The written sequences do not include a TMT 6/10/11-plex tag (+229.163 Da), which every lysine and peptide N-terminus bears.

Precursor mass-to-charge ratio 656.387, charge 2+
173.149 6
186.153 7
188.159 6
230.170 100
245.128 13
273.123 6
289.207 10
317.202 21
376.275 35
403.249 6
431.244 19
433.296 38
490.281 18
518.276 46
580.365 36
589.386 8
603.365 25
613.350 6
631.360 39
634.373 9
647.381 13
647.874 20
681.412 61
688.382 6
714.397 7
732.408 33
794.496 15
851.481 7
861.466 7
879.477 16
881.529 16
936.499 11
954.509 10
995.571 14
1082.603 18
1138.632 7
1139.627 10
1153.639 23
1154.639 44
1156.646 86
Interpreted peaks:
  376.28 y1 +K
  433.30 y2 +G
  580.37 y3 +F
  681.41 y4 +T
  794.50 y5 +I
  881.53 y6 +S
  995.57 y7 +N
  317.20 b1 +S
  431.24 b2 +N
  518.28 b3 +S
  631.36 b4 +I
  732.41 b5 +T
  879.48 b6 +F
  936.50 b7 +G
  613.35 b4-18
  714.40 b5-18
  861.47 b6-18
  289.21 a1
  403.25 a2
  490.28 a3
  603.37 a4
  851.48 a6
  647.38 precursor-18(2+)
  647.87 precursor-17(2+)
  230.17 cleaved tag
Sequence: SNSITFGK
Estimated confidence: near certain
Formula: C53[13C]8H100N12[15N]2O17
Monoisotopic mass: 1310.7600 Da
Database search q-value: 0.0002

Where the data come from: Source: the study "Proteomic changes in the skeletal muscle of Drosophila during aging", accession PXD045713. Taxon: Drosophila melanogaster. The study asks how the skeletal muscle proteome of Drosophila changes with age, as part of work on the ubiquitin-conjugating enzyme UBE2D/eff in proteostasis. Thoraces from young (1-week) and old (8-week) male w1118 flies (5 biological replicates each) were TMT-labelled, pooled and fractionated, so every run holds all samples. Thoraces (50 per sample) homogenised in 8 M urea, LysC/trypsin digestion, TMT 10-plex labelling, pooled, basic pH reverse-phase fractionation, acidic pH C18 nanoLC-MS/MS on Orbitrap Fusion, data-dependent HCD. Conditions of this sample: run type: fraction series; strain: w1118; material: thorax (skeletal muscle), male; mixed conditions: age 1 week and 8 weeks; fraction: 1. The proteins underwent trypsin digestion. Setup: Orbitrap Fusion, HCD.